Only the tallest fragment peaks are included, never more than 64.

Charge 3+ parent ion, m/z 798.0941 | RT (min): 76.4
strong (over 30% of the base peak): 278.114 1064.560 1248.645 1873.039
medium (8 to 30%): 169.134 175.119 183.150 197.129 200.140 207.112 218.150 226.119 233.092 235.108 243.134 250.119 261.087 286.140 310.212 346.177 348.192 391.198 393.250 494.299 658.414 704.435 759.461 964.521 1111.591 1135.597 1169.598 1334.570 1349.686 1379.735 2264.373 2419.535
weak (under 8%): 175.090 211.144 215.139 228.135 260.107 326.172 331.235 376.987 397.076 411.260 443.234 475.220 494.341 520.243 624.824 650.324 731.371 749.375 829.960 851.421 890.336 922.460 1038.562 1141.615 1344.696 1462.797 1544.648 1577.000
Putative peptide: YNIEPVITITHFEMPLYLAK
Probability correct: 0.99
Runners-up: none in contention
Molecular formula: C114H174N24O30S
Mass error: +2.4 ppm
Explained intensity: 58%
Backbone bonds with an ion: 11 of 19
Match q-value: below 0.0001
Order taken from the database: Y1-N2, P5-I9, E13-M14, P15-L16, A19-K20
Matched peaks: 278.114 b2; 1248.645 y10; 1873.039 y16; 197.129 PV internal; 1349.686 y11; 704.435 y6; 391.198 b3; 494.299 y4; 261.087 b2-NH3; 348.192 YLA internal; 243.134 IE internal; 310.212 PVI internal; 1111.591 y9; 169.134 PV-CO internal; 218.150 y2; 964.521 y8; 183.150 PL-CO internal; 200.140 y2-H2O; 250.119 a2; 331.235 y3; 260.107 b2-H2O; 326.172 EPV internal; 411.260 PVIT internal; 829.960 y14-H2O++; 215.139 IT internal; 228.135 NI internal; 624.824 y10++; 520.243 b4; 211.144 PL internal

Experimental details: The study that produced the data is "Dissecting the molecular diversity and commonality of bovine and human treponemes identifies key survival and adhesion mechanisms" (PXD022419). The sample: organism: Treponema phagedenis; material: cell pellet. Protease used: trypsin. Recorded on Q Exactive.